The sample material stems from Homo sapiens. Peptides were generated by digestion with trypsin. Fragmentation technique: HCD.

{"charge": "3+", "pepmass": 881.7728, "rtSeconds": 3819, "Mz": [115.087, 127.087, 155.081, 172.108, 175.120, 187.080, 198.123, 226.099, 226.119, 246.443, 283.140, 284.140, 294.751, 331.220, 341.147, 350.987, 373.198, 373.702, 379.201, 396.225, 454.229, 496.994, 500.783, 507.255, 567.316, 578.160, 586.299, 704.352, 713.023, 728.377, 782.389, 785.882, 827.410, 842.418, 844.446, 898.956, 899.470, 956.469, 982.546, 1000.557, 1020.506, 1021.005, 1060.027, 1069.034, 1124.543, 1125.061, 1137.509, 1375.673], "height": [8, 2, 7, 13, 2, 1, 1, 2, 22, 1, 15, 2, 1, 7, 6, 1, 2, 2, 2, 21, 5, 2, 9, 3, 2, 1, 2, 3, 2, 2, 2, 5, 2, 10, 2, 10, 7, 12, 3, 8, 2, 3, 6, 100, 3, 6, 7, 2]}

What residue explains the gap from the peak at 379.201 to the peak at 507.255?
gap=128.054; residue=glutamine (Q); residue mass=128.059

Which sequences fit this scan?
{"[Gln->pyro-Glu]-QLGPQPQDIIYYEDGVVPTTDRR": "99%"}

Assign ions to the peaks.
* 1069.034 = y18(2+)
* 226.119 = internal PQ
* 396.225 = internal LGPQ
* 283.140 = internal GPQ
* 956.469 = y16(2+)
* 898.956 = y15(2+)
* 842.418 = y14(2+)
* 500.783 = y9(2+)
* 1000.557 = y9
* 331.220 = y2
* 155.081 = internal GP
* 1060.027 = y18-H2O(2+)
* 341.147 = internal PQD
* 454.229 = internal PQDI
* 785.882 = y13(2+)
* 1124.543 = y19-NH3(2+)
* 507.255 = b5
* 1021.005 = y17(2+)+i
* 704.352 = y12(2+)
* 982.546 = y9-H2O
* 175.120 = y1
* 728.377 = y6-NH3
* 1020.506 = y17(2+)
* 567.316 = internal PQDII
* 127.087 = internal GP-CO
* 586.299 = b6-H2O
* 379.201 = b4
* 373.198 = y6(2+)
* 198.123 = internal PQ-CO

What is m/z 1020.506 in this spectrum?
The m/z 1020.506 peak is y17(2+), meaning the last 17 residues (QDIIYYEDGVVPTTDRR), charge 2+.

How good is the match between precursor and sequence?
Taking 881.7732 as the calculated m/z, the error equals -0.4 ppm.